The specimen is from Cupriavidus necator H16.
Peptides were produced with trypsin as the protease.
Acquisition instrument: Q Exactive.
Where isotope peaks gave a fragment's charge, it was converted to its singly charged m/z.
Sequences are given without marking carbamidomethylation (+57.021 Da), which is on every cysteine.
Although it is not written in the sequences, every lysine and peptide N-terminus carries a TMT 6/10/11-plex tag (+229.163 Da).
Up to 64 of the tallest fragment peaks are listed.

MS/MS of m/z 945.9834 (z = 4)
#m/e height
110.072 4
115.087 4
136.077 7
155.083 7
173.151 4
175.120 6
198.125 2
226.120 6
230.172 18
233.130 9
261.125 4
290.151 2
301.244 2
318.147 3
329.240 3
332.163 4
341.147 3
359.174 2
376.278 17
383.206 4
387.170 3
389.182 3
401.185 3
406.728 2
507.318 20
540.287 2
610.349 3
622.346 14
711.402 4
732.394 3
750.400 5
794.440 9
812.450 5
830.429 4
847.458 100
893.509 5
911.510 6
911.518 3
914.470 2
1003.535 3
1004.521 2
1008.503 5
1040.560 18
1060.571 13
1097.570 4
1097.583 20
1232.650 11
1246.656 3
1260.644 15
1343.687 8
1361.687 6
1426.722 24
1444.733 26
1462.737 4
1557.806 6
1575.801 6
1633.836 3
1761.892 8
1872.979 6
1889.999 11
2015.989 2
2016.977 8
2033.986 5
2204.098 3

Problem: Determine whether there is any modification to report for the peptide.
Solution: None to report.

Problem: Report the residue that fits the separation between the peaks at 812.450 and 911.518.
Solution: Spacing 99.068 -> valine (V), residue mass 99.068.

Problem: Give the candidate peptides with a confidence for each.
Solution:
1. VGSHTTVEGYTTIGEGNTIGPYASVGGVPQDMK (high)

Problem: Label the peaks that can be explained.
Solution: 376.278 y1; 507.318 y2; 622.346 y3; 750.400 y4; 847.458 y5; 1060.571 y8; 329.240 b1; 610.349 b4; 711.402 b5; 812.450 b6; 406.728 b6 2+; 911.518 b7; 1040.560 b8; 1097.583 b9; 1260.644 b10; 1361.687 b11; 1462.737 b12; 1761.892 b15; 2204.098 b20; 732.394 y4-H2O; 830.429 y5-NH3; 794.440 b6-H2O; 893.509 b7-H2O; 540.287 b9-H2O 2+; 1343.687 b11-H2O; 1444.733 b12-H2O; 1557.806 b13-H2O; 2015.989 b18-H2O; 2016.977 b18-NH3; 1008.503 b18-H2O 2+; 301.244 a1; 1232.650 a10; 155.083 internal GP; 198.125 internal PQ-CO; 226.120 internal PQ; 233.130 internal PY-CO; 261.125 internal PY; 318.147 internal GPY; 332.163 internal PYA; 341.147 internal PQD; 389.182 internal GPYA; 110.072 imm(H); 136.077 imm(Y); 230.172 whole tag

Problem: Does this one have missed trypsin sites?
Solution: No site was missed.

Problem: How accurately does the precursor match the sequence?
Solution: The m/z should be 945.9843 in theory, so the error is -1.0 ppm.